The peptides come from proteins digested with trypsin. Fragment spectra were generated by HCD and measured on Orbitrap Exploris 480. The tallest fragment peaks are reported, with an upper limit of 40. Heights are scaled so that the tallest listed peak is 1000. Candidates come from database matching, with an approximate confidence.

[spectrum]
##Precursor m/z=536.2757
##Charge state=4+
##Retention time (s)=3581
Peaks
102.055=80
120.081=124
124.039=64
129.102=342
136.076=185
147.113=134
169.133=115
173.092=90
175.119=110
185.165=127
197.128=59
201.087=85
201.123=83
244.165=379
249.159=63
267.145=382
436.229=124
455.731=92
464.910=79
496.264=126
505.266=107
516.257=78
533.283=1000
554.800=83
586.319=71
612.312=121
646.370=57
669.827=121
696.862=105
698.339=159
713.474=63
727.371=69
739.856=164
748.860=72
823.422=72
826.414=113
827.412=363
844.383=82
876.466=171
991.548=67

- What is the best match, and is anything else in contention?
  KVC(cam)NAHISVVDDGTIPFNR
How sure: 99%

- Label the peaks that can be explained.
  * 175.119 = y1
* 436.229 = y3
* 533.283 = y4
* 267.145 = y4++
* 646.370 = y5
* 823.422 = b7
* 455.731 = b8++
* 505.266 = b9++
* 554.800 = b10++
* 612.312 = b11++
* 669.827 = b12++
* 698.339 = b13++
* 748.860 = b14++
* 516.257 = y4-NH3
* 496.264 = b9-H2O++
* 739.856 = b14-H2O++
* 201.123 = int IS
* 120.081 = imm. F

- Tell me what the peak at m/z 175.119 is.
  You are looking at y1 at m/z 175.119, which corresponds to the last residue (R), charge 1+.